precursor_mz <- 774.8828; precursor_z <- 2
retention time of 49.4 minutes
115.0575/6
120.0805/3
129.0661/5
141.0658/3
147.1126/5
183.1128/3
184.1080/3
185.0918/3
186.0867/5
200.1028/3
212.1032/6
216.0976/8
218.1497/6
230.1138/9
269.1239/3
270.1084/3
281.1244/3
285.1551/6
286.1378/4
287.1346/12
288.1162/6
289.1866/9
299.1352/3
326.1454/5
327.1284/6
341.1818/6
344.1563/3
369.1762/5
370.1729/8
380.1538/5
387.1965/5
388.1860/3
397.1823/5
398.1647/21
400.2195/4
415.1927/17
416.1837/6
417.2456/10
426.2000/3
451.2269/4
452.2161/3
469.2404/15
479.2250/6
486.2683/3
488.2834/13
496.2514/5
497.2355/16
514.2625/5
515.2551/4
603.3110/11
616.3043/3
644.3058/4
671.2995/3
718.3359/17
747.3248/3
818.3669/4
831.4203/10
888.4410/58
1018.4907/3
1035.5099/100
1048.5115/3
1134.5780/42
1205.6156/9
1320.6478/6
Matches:
* GATNAVFGLDDAQAAK: confident, 99%
Mods: none
Elemental formula: C66H105N19O24
Error: -4.5 ppm
Share of listed intensity explained: 77%
Cleavages seen: 13 of 15
Organism: Paracoccus denitrificans
Explained peaks: 147.1126 (y1+), 218.1497 (y2+), 289.1866 (y3+), 417.2456 (y4+), 488.2834 (y5+), 603.3110 (y6+), 718.3359 (y7+), 888.4410 (y9+), 1035.5099 (y10+), 1134.5780 (y11+), 1205.6156 (y12+), 129.0661 (b2+), 230.1138 (b3+), 344.1563 (b4+), 415.1927 (b5+), 514.2625 (b6+), 400.2195 (y4-NH3+), 1018.4907 (y10-NH3+), 212.1032 (b3-H2O+), 326.1454 (b4-H2O+), 327.1284 (b4-NH3+), 397.1823 (b5-H2O+), 398.1647 (b5-NH3+), 496.2514 (b6-H2O+), 497.2355 (b6-NH3+), 644.3058 (b7-NH3+), 387.1965 (a5+), 486.2683 (a6+), 186.0867 (int. NA), 200.1028 (int. AQ), 216.0976 (int. TN), 269.1239 (int. ATN-H2O), 285.1551 (int. NAV), 286.1378 (int. GLD), 287.1346 (int. ATN), 120.0805 (imm(F))

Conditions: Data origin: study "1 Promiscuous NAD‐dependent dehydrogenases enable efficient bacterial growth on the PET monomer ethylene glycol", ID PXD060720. The sample comes from Paracoccus denitrificans SD1. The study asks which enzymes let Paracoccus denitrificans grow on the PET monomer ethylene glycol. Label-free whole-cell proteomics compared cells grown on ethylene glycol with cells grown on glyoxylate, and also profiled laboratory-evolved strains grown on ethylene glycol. Conditions of this sample: material: cells. The digest was prepared with trypsin. For these measurements the instrument was Orbitrap Exploris 480 and fragmentation was done by HCD.